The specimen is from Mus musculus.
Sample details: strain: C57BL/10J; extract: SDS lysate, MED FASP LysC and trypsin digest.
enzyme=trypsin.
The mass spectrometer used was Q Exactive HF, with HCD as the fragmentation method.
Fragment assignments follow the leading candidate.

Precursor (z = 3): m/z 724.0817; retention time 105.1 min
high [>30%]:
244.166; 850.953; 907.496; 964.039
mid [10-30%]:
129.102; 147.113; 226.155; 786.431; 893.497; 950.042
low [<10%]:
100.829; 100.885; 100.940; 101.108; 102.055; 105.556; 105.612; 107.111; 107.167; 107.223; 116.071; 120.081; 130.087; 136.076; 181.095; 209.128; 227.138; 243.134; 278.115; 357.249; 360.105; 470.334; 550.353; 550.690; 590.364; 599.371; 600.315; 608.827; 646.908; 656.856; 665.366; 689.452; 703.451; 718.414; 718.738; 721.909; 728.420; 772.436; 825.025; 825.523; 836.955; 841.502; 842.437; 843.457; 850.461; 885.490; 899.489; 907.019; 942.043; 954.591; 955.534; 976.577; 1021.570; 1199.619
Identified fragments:
* 147.113 = y(1)
* 244.166 = y(2)
* 357.249 = y(3)
* 470.334 = y(4)
* 599.371 = y(5)
* 728.420 = y(6)
* 841.502 = y(7)
* 954.591 = y(8)
* 825.025 = y(14)(2+)
* 278.115 = b(2)
* 608.827 = b(10)(2+)
* 665.366 = b(11)(2+)
* 721.909 = b(12)(2+)
* 786.431 = b(13)(2+)
* 850.953 = b(14)(2+)
* 907.496 = b(15)(2+)
* 964.039 = b(16)(2+)
* 129.102 = y(1)-18
* 130.087 = y(1)-17
* 226.155 = y(2)-18
* 227.138 = y(2)-17
* 1199.619 = b(10)-17
* 600.315 = b(10)-17(2+)
* 656.856 = b(11)-17(2+)
* 842.437 = b(14)-17(2+)
* 243.134 = LE internal
* 101.108 = imm. K
* 102.055 = imm. E
* 136.076 = imm. Y
* 825.523 = y(14)(2+)+i
Best hit: YNEDIRRGIVLLEELLPK
P(correct): 99%
Chemical formula: C98H164N26O29
Monoisotopic mass: 2169.2158 Da
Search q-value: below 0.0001
Protein: Mitochondrial fission 1 protein (Fis1, Q9CQ92)
Location: 47-64
Taxon: Mus musculus
Neutral mass: 2169.223 Da